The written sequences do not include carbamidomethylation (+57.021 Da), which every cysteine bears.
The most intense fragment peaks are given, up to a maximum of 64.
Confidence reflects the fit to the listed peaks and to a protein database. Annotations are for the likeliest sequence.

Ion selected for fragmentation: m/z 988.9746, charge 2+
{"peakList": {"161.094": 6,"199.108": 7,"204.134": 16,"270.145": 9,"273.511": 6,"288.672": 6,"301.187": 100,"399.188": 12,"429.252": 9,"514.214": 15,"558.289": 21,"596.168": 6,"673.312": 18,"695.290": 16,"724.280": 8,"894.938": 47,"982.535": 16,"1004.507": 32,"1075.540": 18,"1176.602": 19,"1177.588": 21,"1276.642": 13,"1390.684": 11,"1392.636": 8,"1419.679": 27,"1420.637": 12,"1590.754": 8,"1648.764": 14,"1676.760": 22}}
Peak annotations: [(204.134, "y_2"), (301.187, "y_3"), (429.252, "y_5"), (558.289, "y_6"), (695.290, "y_7"), (1004.507, "y_10"), (1075.540, "y_11"), (1176.602, "y_12"), (1390.684, "y_14"), (1590.754, "y_16"), (894.938, "y_18^2+"), (1419.679, "b_14"), (1676.760, "b_17"), (161.094, "a_2"), (1648.764, "a_17"), (199.108, "int(TP)"), (270.145, "int(PTA)"), (399.188, "int(PTAE)"), (514.214, "int(PTAED)")]
Sequence: STPTAEDVTAPLVDEGAPGK plus a sodium ion in place of a proton (+21.982 Da), site not determined
Certainty: 90%
Neutral mass: 1975.935 Da

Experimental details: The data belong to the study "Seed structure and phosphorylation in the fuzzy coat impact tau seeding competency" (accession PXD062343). This sample is of Homo sapiens origin. In vitro kinase reaction (2.5 h, 30 °C); SDS-PAGE band excised, reduced, alkylated, in-gel trypsin digest; nano C18 LC (30 min gradient) on Orbitrap Exploris 480, DDA with HCD; phosphosite search with Proteome Discoverer. The sample: treatment: GSK3 beta kinase. Digestion: trypsin. The fragmentation method was HCD, and the measurements were made on Orbitrap Exploris 480.